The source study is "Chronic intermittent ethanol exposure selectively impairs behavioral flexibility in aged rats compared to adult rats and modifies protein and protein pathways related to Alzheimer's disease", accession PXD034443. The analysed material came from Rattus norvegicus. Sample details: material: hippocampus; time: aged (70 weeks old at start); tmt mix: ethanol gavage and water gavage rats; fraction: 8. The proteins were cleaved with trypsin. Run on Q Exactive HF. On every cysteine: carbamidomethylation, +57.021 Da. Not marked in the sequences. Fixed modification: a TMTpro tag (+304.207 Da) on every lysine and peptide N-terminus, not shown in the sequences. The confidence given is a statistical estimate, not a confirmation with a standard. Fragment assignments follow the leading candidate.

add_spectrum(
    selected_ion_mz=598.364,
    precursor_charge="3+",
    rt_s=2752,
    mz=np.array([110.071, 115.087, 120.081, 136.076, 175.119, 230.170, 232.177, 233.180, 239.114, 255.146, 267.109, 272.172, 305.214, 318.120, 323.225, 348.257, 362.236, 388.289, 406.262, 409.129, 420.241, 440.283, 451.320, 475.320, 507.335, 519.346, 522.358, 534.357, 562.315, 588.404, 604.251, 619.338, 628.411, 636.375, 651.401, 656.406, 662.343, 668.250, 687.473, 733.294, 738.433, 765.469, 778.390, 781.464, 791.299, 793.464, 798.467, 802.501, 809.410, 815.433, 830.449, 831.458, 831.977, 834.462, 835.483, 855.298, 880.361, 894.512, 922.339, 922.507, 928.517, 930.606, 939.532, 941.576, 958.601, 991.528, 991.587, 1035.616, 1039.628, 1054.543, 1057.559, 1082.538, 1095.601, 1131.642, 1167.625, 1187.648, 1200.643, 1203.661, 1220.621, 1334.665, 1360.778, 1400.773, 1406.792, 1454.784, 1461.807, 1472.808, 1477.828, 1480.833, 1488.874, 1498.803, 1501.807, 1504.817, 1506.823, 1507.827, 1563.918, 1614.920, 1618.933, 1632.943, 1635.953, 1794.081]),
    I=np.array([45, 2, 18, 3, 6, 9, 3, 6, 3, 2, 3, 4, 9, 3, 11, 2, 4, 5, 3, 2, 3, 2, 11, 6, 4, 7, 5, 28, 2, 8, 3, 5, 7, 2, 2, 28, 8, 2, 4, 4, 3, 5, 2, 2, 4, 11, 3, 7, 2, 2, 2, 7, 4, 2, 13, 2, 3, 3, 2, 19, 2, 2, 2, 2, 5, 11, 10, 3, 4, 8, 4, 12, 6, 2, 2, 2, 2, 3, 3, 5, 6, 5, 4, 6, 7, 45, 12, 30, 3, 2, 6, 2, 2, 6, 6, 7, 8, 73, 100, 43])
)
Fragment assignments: 451.320 is y1 +K; 522.358 is y2 +A; 651.401 is y3 +E; 738.433 is y4 +S; 835.483 is y5 +P; 991.587 is y6 +R; 362.236 is b1 +G; 475.320 is b2 +L; 588.404 is b3 +L; 687.473 is b4 +V; 802.501 is b5 +D; 958.601 is b6 +R; 941.576 is b6-NH3; 930.606 is a6; 305.214 is cleaved tag
Match: GLLVDRPSEAK (fairly confident, 90%)
PTMs: only the fixed ones | Chemical formula: C67[13C]14H139N17[15N]4O23 | Calculated mass: 1792.0704 Da | Bonds covered: 10 of 10 | Residues whose order the peaks leave open: none